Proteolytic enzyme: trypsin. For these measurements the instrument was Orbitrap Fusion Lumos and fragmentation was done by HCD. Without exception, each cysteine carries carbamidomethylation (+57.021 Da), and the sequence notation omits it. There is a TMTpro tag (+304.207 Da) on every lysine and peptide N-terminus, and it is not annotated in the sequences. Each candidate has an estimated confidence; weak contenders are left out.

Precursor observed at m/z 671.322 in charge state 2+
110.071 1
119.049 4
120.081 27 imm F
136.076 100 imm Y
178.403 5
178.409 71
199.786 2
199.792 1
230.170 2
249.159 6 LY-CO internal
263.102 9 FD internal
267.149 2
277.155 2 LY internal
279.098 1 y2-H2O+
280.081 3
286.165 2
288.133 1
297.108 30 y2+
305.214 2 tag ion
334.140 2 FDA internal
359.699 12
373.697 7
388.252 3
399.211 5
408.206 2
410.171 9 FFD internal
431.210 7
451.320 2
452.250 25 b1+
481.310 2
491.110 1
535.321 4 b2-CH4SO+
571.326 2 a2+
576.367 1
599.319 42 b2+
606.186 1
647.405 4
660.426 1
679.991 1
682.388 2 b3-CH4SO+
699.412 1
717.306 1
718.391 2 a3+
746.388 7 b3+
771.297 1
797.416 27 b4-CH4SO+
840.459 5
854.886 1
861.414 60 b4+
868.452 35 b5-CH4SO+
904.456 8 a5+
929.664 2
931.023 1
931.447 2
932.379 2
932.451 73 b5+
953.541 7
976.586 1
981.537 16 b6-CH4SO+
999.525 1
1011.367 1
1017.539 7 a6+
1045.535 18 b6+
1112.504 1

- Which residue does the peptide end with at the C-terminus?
  Residue: aspartate (D).

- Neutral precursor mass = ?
  The value is 1340.629 Da, the product of (m/z − 1.00728) and 2.

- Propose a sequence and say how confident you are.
  #1 M(ox)FFDALYD (prob. 0.99)

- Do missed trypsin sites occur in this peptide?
  It has none.

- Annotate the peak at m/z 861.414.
  At m/z 861.414: b4+, corresponding to the first 4 residues (MFFD), charge 1+.

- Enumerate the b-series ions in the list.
  b1, b2, b3, b4, b5 and b6.

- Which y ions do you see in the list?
  y2.